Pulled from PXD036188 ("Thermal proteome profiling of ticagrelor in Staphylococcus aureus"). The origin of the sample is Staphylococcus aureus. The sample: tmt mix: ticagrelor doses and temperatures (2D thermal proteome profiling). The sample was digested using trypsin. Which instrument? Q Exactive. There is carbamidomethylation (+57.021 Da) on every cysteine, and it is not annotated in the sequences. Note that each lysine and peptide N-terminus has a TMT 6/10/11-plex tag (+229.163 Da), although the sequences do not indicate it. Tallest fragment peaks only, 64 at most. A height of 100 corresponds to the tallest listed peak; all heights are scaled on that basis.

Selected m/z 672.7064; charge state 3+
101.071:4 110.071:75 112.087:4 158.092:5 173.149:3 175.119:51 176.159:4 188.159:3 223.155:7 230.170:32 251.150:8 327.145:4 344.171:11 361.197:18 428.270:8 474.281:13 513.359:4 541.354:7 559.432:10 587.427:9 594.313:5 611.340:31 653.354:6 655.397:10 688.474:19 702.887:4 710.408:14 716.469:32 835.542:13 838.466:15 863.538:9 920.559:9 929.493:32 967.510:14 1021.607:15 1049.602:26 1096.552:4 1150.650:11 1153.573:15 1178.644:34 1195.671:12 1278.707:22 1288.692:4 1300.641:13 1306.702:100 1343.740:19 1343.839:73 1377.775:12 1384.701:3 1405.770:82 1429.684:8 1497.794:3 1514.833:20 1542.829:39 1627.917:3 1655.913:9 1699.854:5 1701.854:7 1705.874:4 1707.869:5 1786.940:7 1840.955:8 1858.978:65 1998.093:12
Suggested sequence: KEFGEEQVHIWR (very high)
Theoretical neutral mass: 2015.0994 Da; Precursor mass error: -1.0 ppm; Bond coverage: 11 of 11; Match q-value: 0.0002; Protein: 2,3-bisphosphoglycerate-dependent phosphoglycerate mutase (gpmA, P65708); Protein's organism: Staphylococcus aureus
Peak identities: {"imm Q": 101.071, "imm H": 110.071, "imm R-NH3": 112.087, "y1-NH3": 158.092, "y1": 175.119, "int HI-CO": 223.155, "intact tag": 230.170, "int HI": 251.150, "y2-NH3": 344.171, "y2": 361.197, "y3": 474.281, "a1": 559.432, "b1": 587.427, "y4-NH3": 594.313, "y4": 611.340, "a2": 688.474, "y5": 710.408, "b2": 716.469, "a3": 835.542, "y6": 838.466, "b3": 863.538, "b4": 920.559, "y7": 967.510, "a5": 1021.607, "b5": 1049.602, "y8": 1096.552, "a6": 1150.650, "y9": 1153.573, "b6": 1178.644, "a7": 1278.707, "b7-H2O": 1288.692, "y10": 1300.641, "b7": 1306.702, "a8": 1377.775, "b8": 1405.770, "y11": 1429.684, "a9": 1514.833, "b9": 1542.829, "a10": 1627.917, "b10": 1655.913}